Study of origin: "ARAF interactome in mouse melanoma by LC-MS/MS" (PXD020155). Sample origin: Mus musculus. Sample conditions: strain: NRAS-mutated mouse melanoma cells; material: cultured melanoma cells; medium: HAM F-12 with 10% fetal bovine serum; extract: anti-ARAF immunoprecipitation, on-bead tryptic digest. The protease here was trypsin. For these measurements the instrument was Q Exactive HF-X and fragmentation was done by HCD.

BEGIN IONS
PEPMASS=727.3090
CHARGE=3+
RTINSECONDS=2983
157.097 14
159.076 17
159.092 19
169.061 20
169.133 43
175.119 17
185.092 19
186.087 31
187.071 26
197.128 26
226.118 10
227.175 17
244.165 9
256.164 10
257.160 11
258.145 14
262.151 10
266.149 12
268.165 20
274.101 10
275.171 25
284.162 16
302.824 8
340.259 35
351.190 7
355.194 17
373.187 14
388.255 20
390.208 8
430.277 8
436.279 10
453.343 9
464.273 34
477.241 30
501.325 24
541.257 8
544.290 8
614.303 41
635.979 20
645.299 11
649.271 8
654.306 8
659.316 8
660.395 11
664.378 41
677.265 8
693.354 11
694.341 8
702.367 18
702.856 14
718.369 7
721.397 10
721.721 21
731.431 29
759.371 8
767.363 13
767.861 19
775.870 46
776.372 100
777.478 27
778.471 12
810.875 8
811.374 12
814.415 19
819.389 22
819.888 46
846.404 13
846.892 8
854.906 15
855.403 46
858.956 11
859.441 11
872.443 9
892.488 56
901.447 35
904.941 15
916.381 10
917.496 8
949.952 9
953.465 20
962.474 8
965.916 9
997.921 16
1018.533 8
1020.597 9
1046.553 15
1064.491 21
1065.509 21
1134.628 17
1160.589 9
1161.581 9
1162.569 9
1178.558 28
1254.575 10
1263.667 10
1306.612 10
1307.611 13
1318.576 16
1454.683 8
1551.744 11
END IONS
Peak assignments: 169.061 -> b2-NH3, 186.087 -> b2, 544.290 -> y4, 659.316 -> y5, 916.381 -> y15++, 965.916 -> y16-CH4SO++, 997.921 -> y16++, 1254.575 -> y11-CH4SO, 1318.576 -> y11
Sequence: GQYNFDHPDAFDNDLM[Oxidation]HK 90%
Mods: oxidation on M16
Molecular formula: C95H130N26O32S
Intensity explained: 7%
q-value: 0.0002
Precursor neutral mass: 2178.905 Da
Residues the ladder does not order: G1-Q2, N4-H7, P8-N13, L15-K18
Likely co-fragmented peptide: GESPVASPFQNYSSIHSQSR/3 at m/z 726.68, with 175.119 -> y1, 187.071 -> b2, 262.151 -> y2, 274.101 -> b3, 390.208 -> y3, 477.241 -> y4, 541.257 -> b6, 614.303 -> y5, 814.415 -> y7, 901.447 -> y8, 1178.558 -> y10, 1306.612 -> y11